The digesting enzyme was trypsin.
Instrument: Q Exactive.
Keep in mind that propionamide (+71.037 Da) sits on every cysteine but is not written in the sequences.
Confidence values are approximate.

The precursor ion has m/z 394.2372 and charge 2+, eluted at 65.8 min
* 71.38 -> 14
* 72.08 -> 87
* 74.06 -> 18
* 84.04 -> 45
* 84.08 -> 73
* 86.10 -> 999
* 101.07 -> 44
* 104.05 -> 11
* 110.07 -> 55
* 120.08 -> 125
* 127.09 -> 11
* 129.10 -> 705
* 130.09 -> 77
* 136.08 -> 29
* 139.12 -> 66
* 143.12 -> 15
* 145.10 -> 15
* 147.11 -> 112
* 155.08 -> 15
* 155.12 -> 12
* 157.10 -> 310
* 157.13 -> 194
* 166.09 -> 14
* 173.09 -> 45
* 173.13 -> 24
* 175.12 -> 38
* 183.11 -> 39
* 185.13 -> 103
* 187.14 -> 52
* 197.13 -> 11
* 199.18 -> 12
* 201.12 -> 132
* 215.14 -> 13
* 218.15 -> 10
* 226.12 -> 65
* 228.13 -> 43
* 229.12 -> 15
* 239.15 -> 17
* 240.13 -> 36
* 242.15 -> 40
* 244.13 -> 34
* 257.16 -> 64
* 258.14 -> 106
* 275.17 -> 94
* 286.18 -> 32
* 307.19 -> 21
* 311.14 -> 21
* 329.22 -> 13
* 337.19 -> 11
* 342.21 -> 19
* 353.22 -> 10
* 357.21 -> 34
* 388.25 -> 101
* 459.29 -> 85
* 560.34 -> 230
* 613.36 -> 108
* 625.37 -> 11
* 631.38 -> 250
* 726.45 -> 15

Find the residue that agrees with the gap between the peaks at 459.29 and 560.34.
Taking the difference yields 101.05, in agreement with threonine (T), residue mass 101.05.

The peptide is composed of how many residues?
Number of residues: 7.

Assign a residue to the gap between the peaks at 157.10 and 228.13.
Gap 71.03: alanine (A), residue mass 71.04.

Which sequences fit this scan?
{"(carb)-LATALQK": "85%"}

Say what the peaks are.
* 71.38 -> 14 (n/a)
* 72.08 -> 87 (n/a)
* 74.06 -> 18 (Imm-T)
* 84.04 -> 45 (Imm-Q-NH3)
* 84.08 -> 73 (Imm-K-NH3)
* 86.10 -> 999 (Imm-L/I)
* 101.07 -> 44 (Imm-Q)
* 104.05 -> 11 (n/a)
* 110.07 -> 55 (n/a)
* 120.08 -> 125 (n/a)
* 127.09 -> 11 (n/a)
* 129.10 -> 705 (a1)
* 130.09 -> 77 (y1-NH3)
* 136.08 -> 29 (n/a)
* 139.12 -> 66 (n/a)
* 143.12 -> 15 (n/a)
* 145.10 -> 15 (int AT-CO)
* 147.11 -> 112 (y1)
* 155.08 -> 15 (int AT-H2O)
* 155.12 -> 12 (n/a)
* 157.10 -> 310 (b1)
* 157.13 -> 194 (int AL-CO)
* 166.09 -> 14 (n/a)
* 173.09 -> 45 (int AT)
* 173.13 -> 24 (n/a)
* 175.12 -> 38 (n/a)
* 183.11 -> 39 (n/a)
* 185.13 -> 103 (int AL)
* 187.14 -> 52 (n/a)
* 197.13 -> 11 (n/a)
* 199.18 -> 12 (n/a)
* 201.12 -> 132 (n/a)
* 215.14 -> 13 (n/a)
* 218.15 -> 10 (n/a)
* 226.12 -> 65 (int ATA-H2O)
* 228.13 -> 43 (b2)
* 229.12 -> 15 (n/a)
* 239.15 -> 17 (n/a)
* 240.13 -> 36 (n/a)
* 242.15 -> 40 (int LQ)
* 244.13 -> 34 (int ATA)
* 257.16 -> 64 (y2-H2O)
* 258.14 -> 106 (y2-NH3)
* 275.17 -> 94 (y2)
* 286.18 -> 32 (int TAL)
* 307.19 -> 21 (y6-H2O^2)
* 311.14 -> 21 (n/a)
* 329.22 -> 13 (n/a)
* 337.19 -> 11 (n/a)
* 342.21 -> 19 (n/a)
* 353.22 -> 10 (n/a)
* 357.21 -> 34 (int ATAL)
* 388.25 -> 101 (y3)
* 459.29 -> 85 (y4)
* 560.34 -> 230 (y5)
* 613.36 -> 108 (y6-H2O)
* 625.37 -> 11 (n/a)
* 631.38 -> 250 (y6)
* 726.45 -> 15 (n/a)